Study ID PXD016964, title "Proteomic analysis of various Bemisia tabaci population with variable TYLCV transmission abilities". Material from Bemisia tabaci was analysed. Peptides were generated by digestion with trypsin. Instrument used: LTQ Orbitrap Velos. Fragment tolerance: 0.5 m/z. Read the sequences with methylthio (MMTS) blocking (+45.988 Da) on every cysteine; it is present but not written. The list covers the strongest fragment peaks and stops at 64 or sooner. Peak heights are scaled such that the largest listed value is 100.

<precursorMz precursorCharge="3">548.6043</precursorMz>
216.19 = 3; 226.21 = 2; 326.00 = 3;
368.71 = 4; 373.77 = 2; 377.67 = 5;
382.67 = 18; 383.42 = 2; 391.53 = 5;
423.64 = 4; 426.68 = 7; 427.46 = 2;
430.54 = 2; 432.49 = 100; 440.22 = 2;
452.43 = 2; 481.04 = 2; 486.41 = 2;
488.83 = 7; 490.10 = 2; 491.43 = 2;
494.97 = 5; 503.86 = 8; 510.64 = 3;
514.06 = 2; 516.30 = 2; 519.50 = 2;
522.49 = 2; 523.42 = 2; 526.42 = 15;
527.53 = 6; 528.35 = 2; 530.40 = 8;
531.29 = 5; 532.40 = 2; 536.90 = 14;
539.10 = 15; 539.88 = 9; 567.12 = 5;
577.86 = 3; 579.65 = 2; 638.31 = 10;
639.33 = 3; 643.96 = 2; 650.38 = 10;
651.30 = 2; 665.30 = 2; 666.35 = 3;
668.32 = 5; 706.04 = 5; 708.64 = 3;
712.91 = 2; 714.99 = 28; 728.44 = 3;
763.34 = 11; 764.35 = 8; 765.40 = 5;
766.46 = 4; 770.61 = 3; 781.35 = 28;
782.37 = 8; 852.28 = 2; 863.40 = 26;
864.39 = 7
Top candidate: NTESHVLPQADGTFK
How sure: secure
Mods: none | Elemental formula: C71H110N20O25 | Theoretical neutral mass: 1642.7951 Da | Error: -2.4 ppm | Share of listed intensity explained: 63% | Bonds covered: 5 of 14 | Protein: Calponin-homology (CH) domain-containing protein (BEMITA_LOCUS7430, A0A9P0AAR7) | Position in protein: 950-964 | Protein's organism: Bemisia tabaci | Stretches of unproven order: N1-T2, E3-V6, P8-Q9, D11-K15
Peak labels: [(432.49, "y8^2+"), (714.99, "y13^2+"), (781.35, "b7"), (863.40, "y8"), (382.67, "b7-17^2+ or b7-18^2+"), (539.10, "b10^2+"), (763.34, "b7-18"), (650.38, "y12^2+ or b6-18"), (638.31, "y6"), (782.37, "b7 isotope"), (530.40, "b10-18^2+"), (503.86, "b9^2+"), (864.39, "y8 isotope"), (488.83, "y9^2+"), (668.32, "b6"), (639.33, "y6 isotope"), (216.19, "b2")]